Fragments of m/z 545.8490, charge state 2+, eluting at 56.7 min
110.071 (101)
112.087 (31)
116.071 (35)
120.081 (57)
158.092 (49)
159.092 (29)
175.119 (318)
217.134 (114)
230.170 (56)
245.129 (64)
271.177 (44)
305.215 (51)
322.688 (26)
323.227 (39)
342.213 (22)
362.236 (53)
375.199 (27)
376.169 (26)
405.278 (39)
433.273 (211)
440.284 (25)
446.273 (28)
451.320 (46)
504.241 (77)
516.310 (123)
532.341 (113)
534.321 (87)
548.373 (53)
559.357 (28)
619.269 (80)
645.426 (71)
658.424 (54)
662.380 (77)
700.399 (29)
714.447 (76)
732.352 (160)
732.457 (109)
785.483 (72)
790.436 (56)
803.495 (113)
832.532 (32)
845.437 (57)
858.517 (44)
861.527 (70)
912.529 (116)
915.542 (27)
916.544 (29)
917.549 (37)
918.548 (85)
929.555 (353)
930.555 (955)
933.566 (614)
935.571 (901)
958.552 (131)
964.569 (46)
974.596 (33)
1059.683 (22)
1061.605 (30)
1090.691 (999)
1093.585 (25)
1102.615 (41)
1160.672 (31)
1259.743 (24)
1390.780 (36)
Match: [TMTpro]-QVLSALR, 0.99
Mods: a TMTpro tag on the N-terminus
Calculated monoisotopic mass: 1089.6831 Da
Mass error: +0.3 ppm
Bond coverage: 6 of 6
Taxon: Rattus norvegicus
Measured neutral mass: 1089.683 Da
Interpreted peaks: Imm-R-NH3 at 112.087, y1-NH3 at 158.092, y1 at 175.119, y2-NH3 at 271.177, cleaved tag at 305.215, y3-NH3 at 342.213, a1 at 405.278, b1 at 433.273, y4 at 446.273, b2 at 532.341, y5 at 559.357, b3 at 645.426, y6 at 658.424, b4-H2O at 714.447, b4 at 732.457, b5-H2O at 785.483, b5 at 803.495, parent at 1090.691
Apparently also in the isolation window: [TMTpro]-GATQQILDEAER, charge 3, m/z 545.63; its peaks: y3 at 375.199, y4 at 504.241, b3 at 534.321, y5 at 619.269, b4 at 662.380, y6 at 732.352, b5 at 790.436, y7 at 845.437

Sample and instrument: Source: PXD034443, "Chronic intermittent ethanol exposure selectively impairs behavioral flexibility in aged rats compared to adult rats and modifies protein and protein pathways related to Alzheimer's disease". The biological source of the sample is Rattus norvegicus. Experimental condition: material: hippocampus; time: young adult (8 weeks old at start); tmt mix: ethanol gavage and water gavage rats; fraction: 11. Digestion: trypsin. Measurements were performed with Q Exactive HF as the instrument.